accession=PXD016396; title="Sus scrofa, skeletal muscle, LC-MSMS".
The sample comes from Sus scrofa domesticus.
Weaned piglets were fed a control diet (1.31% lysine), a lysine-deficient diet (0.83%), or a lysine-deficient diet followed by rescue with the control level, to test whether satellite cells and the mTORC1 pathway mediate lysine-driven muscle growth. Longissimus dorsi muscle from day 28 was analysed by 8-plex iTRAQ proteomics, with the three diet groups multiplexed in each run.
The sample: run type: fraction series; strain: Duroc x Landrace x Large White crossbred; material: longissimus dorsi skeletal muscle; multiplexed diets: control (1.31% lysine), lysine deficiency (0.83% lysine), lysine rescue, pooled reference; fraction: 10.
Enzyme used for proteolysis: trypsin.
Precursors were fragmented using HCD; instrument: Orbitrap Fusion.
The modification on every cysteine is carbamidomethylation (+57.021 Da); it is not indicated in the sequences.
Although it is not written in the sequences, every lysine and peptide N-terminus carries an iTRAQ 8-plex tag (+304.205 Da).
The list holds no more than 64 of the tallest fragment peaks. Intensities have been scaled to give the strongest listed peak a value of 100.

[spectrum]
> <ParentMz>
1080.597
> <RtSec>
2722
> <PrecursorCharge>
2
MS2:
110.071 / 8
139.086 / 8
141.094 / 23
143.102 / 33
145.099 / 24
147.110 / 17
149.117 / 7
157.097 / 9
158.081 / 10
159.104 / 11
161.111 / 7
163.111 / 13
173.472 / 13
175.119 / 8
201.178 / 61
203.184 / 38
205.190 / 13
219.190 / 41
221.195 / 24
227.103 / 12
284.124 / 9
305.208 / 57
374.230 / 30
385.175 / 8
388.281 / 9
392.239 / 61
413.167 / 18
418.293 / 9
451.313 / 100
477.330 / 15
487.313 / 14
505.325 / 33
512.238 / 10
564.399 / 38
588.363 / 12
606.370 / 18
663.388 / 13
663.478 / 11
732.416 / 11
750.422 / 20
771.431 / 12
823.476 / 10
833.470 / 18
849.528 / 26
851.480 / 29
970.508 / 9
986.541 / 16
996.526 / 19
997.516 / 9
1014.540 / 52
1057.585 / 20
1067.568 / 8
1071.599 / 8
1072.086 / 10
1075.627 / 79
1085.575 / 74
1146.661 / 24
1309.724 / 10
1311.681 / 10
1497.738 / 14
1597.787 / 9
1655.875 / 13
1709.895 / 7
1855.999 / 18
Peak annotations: y1 +K at 451.313; y2 +L at 564.399; y3 +V at 663.478; y5 +GE at 849.528; y7 +PE at 1075.627; y8 +A at 1146.661; y9 +Y at 1309.724; y13 at 1655.875; b1 +S at 392.239; b2 +I at 505.325; b3 +T at 606.370; b4 +G at 663.388; b5 +S at 750.422; b6 +T at 851.480; b7 +Y at 1014.540; b8 +A at 1085.575; b10 +PE at 1311.681; b12 +GE at 1497.738; b14 +VL at 1709.895; b2-H2O at 487.313; b3-H2O at 588.363; b5-H2O at 732.416; b6-H2O at 833.470; b7-H2O at 996.526; b8-H2O at 1067.568; a2 at 477.330; a6 at 823.476; a7 at 986.541; a8 at 1057.585; parent-H2O²⁺ at 1071.599; parent-NH3²⁺ at 1072.086; internal-PE at 227.103; internal-PEG at 284.124; internal-PEGE at 413.167
Ranking: {"SITGSTYAPEGEVLK": 0.99}
Elemental formula: C82[13C]14H158N22[15N]2O31
Calculated monoisotopic mass: 2159.1935 Da
Matched intensity: 60%
Cleavages seen: 12 of 14